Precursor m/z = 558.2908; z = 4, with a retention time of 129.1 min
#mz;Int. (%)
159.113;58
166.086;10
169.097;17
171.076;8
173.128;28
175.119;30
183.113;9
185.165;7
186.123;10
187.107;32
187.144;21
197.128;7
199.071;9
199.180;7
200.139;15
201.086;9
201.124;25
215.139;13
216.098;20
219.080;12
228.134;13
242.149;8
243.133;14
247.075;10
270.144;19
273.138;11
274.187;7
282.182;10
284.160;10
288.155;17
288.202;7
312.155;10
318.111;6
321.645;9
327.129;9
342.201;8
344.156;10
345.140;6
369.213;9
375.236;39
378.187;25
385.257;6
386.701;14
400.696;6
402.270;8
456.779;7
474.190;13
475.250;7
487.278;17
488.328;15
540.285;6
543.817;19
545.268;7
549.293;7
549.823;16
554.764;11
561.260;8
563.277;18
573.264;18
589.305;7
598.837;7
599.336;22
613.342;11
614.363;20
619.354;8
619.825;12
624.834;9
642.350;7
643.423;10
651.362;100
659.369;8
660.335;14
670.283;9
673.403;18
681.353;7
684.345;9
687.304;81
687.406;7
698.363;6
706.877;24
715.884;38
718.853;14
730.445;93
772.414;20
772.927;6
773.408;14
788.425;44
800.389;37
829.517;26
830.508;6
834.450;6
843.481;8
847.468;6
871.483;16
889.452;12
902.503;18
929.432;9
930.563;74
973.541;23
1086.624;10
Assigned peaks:
ion	m/z
y1 +R	175.119
y2 +V	274.187
y3 +T	375.236
y6 +GQI	673.403
y7 +D	788.425
y8 +K(cam)	973.541
y8(2+)	487.278
y9 +L	1086.624
y9(2+)	543.817
y11(2+) +SQ	651.362
y12(2+) +E	715.884
b4	474.190
b5 +V	573.264
b6 +N	687.304
b6(2+)	344.156
b7 +L	800.389
b7(2+)	400.696
b8 +E	929.432
y10-H2O(2+)	598.837
y10-NH3(2+)	599.336
y11-H2O(2+)	642.350
y12-H2O(2+)	706.877
b6-NH3	670.283
a5	545.268
int. ESQ-H2O	327.129
int. ESQ	345.140
Proposed peptide: SDRDVNLESQLK(cam)DGQITVR, probability 90%
PTMs: carbamidomethylation on K12; Calculated mass: 2229.1349 Da; Precursor mass error: -0.4 ppm; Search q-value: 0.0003; Neutral mass: 2229.134 Da; Stretches of unproven order: S1-D4, S9-Q10, G14-I16

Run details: Conditions of this sample: organism: Synechococcus; treatment: uninfected. Cleavage enzyme: trypsin. Recorded with HCD fragmentation (instrument: Q Exactive).